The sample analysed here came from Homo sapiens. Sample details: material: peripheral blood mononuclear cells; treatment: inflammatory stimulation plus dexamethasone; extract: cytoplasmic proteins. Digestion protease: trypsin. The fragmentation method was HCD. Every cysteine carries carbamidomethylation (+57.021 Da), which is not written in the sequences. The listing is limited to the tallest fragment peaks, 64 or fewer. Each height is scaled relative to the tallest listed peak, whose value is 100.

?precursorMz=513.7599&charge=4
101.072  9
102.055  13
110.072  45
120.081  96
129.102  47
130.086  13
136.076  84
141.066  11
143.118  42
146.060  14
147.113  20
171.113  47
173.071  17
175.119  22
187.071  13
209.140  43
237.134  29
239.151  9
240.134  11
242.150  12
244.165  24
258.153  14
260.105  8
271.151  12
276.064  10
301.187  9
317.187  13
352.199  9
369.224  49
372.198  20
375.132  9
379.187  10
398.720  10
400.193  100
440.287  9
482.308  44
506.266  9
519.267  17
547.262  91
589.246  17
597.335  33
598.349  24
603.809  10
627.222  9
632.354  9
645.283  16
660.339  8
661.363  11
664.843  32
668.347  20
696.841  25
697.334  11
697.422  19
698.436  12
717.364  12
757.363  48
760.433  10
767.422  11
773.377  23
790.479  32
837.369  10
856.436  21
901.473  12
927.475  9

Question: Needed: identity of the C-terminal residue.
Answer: Arginine, i.e. R.

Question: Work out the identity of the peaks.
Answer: 400.193 [b3]; 120.081 [immonium F]; 547.262 [b4]; 664.843 [y11-CH4SO++]; 696.841 [y11++]; 773.377 [y6-CH4SO]; 175.119 [y1]; 372.198 [a3]; 519.267 [a4]; 645.283 [y5-CH4SO]; 258.153 [y2-CH4SO]; 102.055 [immonium E]; 901.473 [y7-CH4SO]; 271.151 [b2]; 717.364 [b6]; 837.369 [y6]; 603.809 [y9++]; 632.354 [a5]; 101.072 [immonium Q]; 660.339 [b5]

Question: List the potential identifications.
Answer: RNEFLGELQKKEEEM[Oxidation]R
P(correct): 99%

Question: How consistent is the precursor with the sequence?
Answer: The expected m/z is 513.7599, making the error 0.0 ppm.

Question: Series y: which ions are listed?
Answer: y1, y6, y9 and y11.